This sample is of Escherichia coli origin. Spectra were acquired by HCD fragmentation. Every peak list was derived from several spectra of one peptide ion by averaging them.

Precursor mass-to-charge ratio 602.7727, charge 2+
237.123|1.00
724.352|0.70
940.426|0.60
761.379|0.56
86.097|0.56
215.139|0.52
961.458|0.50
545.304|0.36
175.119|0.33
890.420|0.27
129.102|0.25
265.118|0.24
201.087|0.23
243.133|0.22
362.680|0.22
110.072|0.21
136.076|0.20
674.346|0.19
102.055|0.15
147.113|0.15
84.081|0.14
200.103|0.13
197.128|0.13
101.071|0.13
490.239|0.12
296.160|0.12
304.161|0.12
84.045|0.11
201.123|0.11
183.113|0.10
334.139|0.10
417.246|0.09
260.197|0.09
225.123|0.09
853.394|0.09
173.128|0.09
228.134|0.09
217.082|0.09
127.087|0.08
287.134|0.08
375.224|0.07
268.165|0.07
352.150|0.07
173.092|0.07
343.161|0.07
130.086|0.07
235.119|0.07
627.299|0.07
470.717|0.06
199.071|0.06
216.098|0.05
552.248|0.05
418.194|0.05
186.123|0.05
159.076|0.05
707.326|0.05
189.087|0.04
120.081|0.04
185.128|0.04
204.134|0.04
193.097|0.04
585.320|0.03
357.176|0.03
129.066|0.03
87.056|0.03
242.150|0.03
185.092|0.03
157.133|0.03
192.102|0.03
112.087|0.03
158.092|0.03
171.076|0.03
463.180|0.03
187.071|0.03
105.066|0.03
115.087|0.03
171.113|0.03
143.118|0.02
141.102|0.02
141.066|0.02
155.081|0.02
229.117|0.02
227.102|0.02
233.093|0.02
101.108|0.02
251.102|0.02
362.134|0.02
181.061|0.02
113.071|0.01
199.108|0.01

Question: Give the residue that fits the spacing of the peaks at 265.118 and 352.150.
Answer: The gap amounts to 87.032; the matching residue is serine (S) at residue mass 87.032.

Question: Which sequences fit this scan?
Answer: TYSEPHWER 0.99

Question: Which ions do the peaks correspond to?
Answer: y1 at 175.12, y2 at 304.16, y3 at 490.24, y4 at 627.30, y5 at 724.35, y5++ at 362.68, y6 at 853.39, y7 at 940.43, y7++ at 470.72, y8++ at 552.25, b2 at 265.12, b3 at 352.15, y1-NH3 at 158.09, y2-NH3 at 287.13, y5-NH3 at 707.33, y6-H2O++ at 418.19, b3-H2O at 334.14, b4-H2O at 463.18, a2 at 237.12, imm. E-H2O at 84.05, imm. E at 102.06, imm. H at 110.07, imm. R-NH3 at 112.09, imm. Y at 136.08

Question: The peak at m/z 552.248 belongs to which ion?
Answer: Peak m/z 552.248 -> y8++: the last 8 residues (YSEPHWER), charge 2+.

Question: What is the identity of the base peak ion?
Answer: The peak at m/z 237.123 is a2: the first 2 residues (TY), charge 1+, minus CO.